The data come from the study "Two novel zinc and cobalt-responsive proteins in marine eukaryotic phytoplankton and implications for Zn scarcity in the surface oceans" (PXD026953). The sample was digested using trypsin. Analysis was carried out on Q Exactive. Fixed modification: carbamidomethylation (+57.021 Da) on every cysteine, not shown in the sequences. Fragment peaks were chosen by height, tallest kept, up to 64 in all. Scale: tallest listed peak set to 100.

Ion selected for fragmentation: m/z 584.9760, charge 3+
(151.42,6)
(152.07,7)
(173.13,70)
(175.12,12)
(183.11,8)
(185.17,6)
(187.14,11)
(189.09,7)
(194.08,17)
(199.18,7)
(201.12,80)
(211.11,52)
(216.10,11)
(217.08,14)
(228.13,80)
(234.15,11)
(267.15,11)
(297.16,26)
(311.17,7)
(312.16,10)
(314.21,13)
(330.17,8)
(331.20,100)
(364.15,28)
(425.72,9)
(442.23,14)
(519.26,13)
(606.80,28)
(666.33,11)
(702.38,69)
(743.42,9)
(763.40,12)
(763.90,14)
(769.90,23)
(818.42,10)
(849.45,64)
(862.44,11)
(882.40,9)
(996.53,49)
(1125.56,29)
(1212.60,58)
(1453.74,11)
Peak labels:
* 234.15 = y2
* 331.20 = y3
* 702.38 = y7
* 849.45 = y8
* 996.53 = y9
* 1125.56 = y10
* 1212.60 = y11
* 606.80 = y11++
* 763.40 = y14++
* 228.13 = b2
* 442.23 = y4-H2O
* 818.42 = y15-H2O++
* 211.11 = b2-NH3
* 297.16 = b3-H2O
* 173.13 = internal SL-CO
* 183.11 = internal SL-H2O
* 189.09 = internal SE-CO
* 201.12 = internal SL
* 216.10 = internal QS
* 217.08 = internal SE
* 312.16 = internal ISE-H2O
* 314.21 = internal SLI
* 330.17 = internal ISE
* 364.15 = internal SEF
* 763.90 = y14++ iso1
Rank 1: VQSLISEFFGGKEPSK
P(correct): 99%
Precursor neutral mass: 1751.906 Da
Order not fixed by the main ion series: V1-Q2, S3-I5, G10-E13, S15-K16